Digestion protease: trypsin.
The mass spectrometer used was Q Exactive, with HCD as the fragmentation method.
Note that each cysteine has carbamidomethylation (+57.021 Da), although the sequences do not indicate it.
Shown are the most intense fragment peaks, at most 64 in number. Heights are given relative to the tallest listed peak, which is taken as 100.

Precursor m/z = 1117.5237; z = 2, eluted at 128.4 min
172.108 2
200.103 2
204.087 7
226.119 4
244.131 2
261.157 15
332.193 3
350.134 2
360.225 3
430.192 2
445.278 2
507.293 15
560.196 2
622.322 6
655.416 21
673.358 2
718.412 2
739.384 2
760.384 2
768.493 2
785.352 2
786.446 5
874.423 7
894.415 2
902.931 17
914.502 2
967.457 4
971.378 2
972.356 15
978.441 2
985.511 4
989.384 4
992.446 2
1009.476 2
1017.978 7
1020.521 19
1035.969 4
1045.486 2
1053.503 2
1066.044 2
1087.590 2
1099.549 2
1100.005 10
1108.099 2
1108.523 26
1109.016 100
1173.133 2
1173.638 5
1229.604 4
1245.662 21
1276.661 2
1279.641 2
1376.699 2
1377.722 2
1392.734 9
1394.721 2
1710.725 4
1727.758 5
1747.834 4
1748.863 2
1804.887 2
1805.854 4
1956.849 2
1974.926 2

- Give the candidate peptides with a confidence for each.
  QATEGPCNMPKPGMLDFVNK
ID confidence: very strong

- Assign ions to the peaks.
  172.108 a2+
200.103 b2+
244.131 y2-NH3+
261.157 y2+
360.225 y3+
430.192 b4+
507.293 y4+
622.322 y5+
874.423 y15++
894.415 y16-NH3++
902.931 y16++
967.457 y17++
971.378 b9-H2O+
972.356 b9-NH3+
978.441 b18-H2O++
989.384 b9+
1017.978 y18++
1020.521 y9+
1035.969 b19-NH3++
1053.503 y19++
1108.523 prec-H2O++
1109.016 prec-NH3++
1245.662 y11+
1376.699 y12+
1710.725 b16-NH3+
1727.758 b16+
1747.834 y15+

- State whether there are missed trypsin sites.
  None.

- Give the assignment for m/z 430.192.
  What appears at m/z 430.192 is b4+, namely the first 4 residues (QATE), charge 1+.